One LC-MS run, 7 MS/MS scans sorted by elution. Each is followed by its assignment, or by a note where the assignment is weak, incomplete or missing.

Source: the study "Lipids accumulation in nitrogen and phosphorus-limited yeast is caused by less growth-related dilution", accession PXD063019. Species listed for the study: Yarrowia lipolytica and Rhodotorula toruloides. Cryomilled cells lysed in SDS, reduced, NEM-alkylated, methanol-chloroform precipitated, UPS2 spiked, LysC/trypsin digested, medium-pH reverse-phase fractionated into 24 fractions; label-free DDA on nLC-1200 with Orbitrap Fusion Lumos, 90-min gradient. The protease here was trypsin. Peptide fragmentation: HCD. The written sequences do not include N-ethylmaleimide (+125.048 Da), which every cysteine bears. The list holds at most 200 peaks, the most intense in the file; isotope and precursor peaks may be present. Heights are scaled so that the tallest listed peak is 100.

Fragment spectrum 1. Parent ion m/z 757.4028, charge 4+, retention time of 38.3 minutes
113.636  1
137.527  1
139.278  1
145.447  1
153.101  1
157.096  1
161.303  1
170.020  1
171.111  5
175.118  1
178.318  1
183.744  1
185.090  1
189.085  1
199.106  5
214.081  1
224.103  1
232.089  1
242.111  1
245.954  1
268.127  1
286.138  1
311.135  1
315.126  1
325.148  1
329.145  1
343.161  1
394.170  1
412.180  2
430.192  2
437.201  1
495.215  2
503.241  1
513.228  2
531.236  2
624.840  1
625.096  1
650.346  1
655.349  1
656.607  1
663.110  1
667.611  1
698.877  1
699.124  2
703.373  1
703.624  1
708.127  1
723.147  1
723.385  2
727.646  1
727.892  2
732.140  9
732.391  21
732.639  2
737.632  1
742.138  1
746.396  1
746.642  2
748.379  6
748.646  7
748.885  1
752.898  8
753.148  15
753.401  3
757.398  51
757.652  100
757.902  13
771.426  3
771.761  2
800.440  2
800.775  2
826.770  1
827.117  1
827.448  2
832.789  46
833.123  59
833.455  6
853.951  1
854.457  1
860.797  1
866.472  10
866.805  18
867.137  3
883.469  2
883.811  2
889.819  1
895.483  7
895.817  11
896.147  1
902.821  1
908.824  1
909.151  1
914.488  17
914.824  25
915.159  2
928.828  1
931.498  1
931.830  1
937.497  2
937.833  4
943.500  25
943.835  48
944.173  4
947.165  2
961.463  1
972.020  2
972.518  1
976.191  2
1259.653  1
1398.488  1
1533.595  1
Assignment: TPSGSTPSPALAPRPPPRPPTTHAPSAPAGR 90%
Ions assigned:
157.096 int. PS-CO
171.111 a2
175.118 y1
185.090 int. PS
189.085 int. ST
199.106 b2
224.103 int. PSG-H2O
242.111 int. PSG
268.127 b3-H2O
286.138 b3
325.148 b4-H2O
329.145 int. PSGS
343.161 b4
412.180 b5-H2O
430.192 b5
503.241 a6
513.228 b6-H2O
531.236 b6
655.349 y7
732.140 y30++++
732.391 y30++++ isotope
732.639 y30++++ 2nd isotope
752.898 parent-H2O++++
753.148 parent-NH3++++
753.401 parent-NH3++++ isotope
757.398 parent++++
757.652 parent++++ isotope
757.902 parent++++ 2nd isotope
771.426 y23+++
771.761 y23+++ isotope
800.440 y24+++
800.775 y24+++ isotope
832.789 y25+++
833.123 y25+++ isotope
833.455 y25+++ 2nd isotope
853.951 y17++
854.457 y17++ isotope
866.472 y26+++
866.805 y26+++ isotope
867.137 y26+++ 2nd isotope
895.483 y27+++
895.817 y27+++ isotope
896.147 y27+++ 2nd isotope
914.488 y28+++
914.824 y28+++ isotope
915.159 y28+++ 2nd isotope
943.500 y29+++
943.835 y29+++ isotope
944.173 y29+++ 2nd isotope
972.020 y19-NH3++
972.518 y19-NH3++ isotope
1259.653 y13

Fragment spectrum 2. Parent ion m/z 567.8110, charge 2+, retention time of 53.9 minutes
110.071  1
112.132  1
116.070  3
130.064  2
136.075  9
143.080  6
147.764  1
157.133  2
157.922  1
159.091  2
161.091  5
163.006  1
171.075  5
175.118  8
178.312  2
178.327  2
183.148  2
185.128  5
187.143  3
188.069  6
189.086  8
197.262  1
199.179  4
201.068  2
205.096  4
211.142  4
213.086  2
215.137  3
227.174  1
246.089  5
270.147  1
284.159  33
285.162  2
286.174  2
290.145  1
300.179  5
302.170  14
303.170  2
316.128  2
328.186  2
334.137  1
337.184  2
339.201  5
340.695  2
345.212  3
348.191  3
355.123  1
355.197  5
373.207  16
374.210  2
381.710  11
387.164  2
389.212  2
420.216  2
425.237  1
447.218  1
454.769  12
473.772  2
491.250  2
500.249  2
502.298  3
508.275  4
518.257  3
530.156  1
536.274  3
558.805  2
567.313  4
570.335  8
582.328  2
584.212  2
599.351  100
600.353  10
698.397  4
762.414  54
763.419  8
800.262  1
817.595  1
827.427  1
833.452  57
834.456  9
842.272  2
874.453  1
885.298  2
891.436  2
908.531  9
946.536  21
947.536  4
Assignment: STLAYPLVDR 99%
Ions assigned:
136.075 immonium Y
157.133 int. LA-CO
161.091 a2
171.075 b2-H2O
175.118 y1
183.148 int. PL-CO
185.128 int. LA
187.143 int. TL-CO
189.086 b2
211.142 int. PL
215.137 int. TL
284.159 b3-H2O
285.162 b3-H2O isotope
286.174 int. TLA
290.145 y2
300.179 y5++
302.170 b3
303.170 b3 isotope
328.186 int. LVD
345.212 a4
348.191 int. LAY
355.197 b4-H2O
373.207 b4
374.210 int. YPL
381.710 y6++
389.212 y3
425.237 int. PLVD
473.772 y8++
502.298 y4
508.275 a5
518.257 b5-H2O
536.274 b5
558.805 parent-H2O++
582.328 y5-NH3
599.351 y5
600.353 y5 isotope
762.414 y6
763.419 y6 isotope
833.452 y7
834.456 y7 isotope
946.536 y8
947.536 y8 isotope

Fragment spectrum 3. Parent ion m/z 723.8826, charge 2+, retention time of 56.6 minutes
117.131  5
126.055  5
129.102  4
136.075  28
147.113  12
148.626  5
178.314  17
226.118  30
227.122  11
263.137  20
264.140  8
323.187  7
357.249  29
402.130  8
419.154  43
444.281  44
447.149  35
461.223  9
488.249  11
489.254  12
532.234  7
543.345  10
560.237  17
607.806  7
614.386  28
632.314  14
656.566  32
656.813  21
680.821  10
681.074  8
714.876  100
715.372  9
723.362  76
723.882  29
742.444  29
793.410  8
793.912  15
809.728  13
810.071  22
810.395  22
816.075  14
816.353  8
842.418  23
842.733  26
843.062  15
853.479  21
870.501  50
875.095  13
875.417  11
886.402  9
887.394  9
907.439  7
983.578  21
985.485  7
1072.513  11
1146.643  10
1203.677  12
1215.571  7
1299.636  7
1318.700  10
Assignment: QDGYLQQAVSPLK 99%
Ions assigned:
129.102 y1-H2O
136.075 immonium Y
147.113 y1
357.249 y3
444.281 y4
447.149 b4-NH3
543.345 y5
560.237 b5-NH3
614.386 y6
714.876 parent-H2O++
715.372 parent-H2O++ isotope
723.882 parent++
742.444 y7
816.353 b7-NH3
853.479 y8-NH3
870.501 y8
886.402 b8-H2O
887.394 b8-NH3
983.578 y9
1072.513 b10-H2O
1146.643 y10
1203.677 y11
1318.700 y12

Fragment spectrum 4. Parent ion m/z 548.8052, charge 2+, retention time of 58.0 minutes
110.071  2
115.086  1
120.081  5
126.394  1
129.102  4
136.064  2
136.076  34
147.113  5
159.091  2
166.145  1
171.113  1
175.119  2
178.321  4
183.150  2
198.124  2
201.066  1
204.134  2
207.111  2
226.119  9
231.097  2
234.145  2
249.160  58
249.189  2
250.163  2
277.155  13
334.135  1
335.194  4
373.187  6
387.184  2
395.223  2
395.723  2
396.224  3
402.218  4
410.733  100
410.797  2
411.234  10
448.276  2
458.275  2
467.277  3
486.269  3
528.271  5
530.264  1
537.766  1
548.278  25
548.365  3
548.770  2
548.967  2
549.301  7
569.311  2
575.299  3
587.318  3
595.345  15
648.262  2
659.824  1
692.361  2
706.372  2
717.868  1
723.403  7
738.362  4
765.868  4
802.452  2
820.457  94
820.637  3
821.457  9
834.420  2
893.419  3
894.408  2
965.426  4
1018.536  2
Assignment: YLPQFITSK 99%
Ions assigned:
120.081 immonium F
129.102 y1-H2O
136.076 immonium Y
147.113 y1
198.124 int. PQ-CO
226.119 int. PQ
234.145 y2
249.160 a2
250.163 a2 isotope
277.155 b2
335.194 y3
373.187 int. PQF
402.218 y7-NH3++
410.733 y7++
411.234 y7++ isotope
448.276 y4
467.277 y8++
486.269 int. LPQF
587.318 int. PQFIT
595.345 y5
706.372 y6-NH3
723.403 y6
802.452 y7-H2O
820.457 y7
821.457 y7 isotope

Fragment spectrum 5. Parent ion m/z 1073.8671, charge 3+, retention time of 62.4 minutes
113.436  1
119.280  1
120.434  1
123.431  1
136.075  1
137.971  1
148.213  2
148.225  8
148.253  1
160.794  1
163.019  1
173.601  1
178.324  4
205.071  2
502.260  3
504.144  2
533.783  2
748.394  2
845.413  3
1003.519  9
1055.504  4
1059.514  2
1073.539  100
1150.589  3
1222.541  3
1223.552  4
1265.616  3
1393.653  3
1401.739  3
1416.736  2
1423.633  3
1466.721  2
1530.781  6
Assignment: RLAASTSNLSTLADEPAQQDFPSAGTTGSLGR 90%
Ions assigned:
502.260 y11++
748.394 y8
845.413 y17++
1003.519 y11
1059.514 y21++
1150.589 y12
1265.616 y13
1401.739 b14
1466.721 y30-H2O++
1530.781 b15

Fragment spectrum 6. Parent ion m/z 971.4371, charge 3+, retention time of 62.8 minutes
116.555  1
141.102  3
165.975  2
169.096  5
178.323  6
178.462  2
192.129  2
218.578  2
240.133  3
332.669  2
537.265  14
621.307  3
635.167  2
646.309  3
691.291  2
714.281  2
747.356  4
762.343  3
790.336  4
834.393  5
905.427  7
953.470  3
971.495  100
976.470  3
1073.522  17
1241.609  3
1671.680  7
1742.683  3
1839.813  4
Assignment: AVEWLFSHPDDDGSDPAPAASTGAGGGAEK 60%; alternatively none of these 40%
Ions assigned:
141.102 int. PA-CO
169.096 int. PA
240.133 int. APA
537.265 y13++
621.307 y15++
646.309 y8
747.356 y9
834.393 y10
905.427 y11
976.470 y12
1073.522 y13
1241.609 y15
1671.680 b15
1839.813 b17

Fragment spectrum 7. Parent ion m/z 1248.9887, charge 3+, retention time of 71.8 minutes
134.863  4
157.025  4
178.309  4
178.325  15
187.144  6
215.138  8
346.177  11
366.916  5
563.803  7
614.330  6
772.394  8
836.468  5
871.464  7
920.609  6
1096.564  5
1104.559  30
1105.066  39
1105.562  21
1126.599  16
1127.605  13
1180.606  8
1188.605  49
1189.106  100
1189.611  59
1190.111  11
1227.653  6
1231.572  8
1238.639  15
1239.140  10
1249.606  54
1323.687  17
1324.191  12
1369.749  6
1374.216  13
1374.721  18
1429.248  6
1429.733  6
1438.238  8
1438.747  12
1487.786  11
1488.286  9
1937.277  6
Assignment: TLMLQNAVQTGLVPAPGQNGGQTQITPQQRPMLEK 60%; alternatively none of these 40%
Ions assigned:
187.144 a2
215.138 b2
346.177 b3
563.803 y9++
614.330 y10++
772.394 b7
871.464 b8
1104.559 y20++
1105.066 y20++ isotope
1105.562 y20++ 2nd isotope
1126.599 y9
1127.605 y9 isotope
1188.605 y22++
1189.106 y22++ isotope
1189.611 y22++ 2nd isotope
1190.111 y22++ 3rd isotope
1227.653 y10
1369.749 b13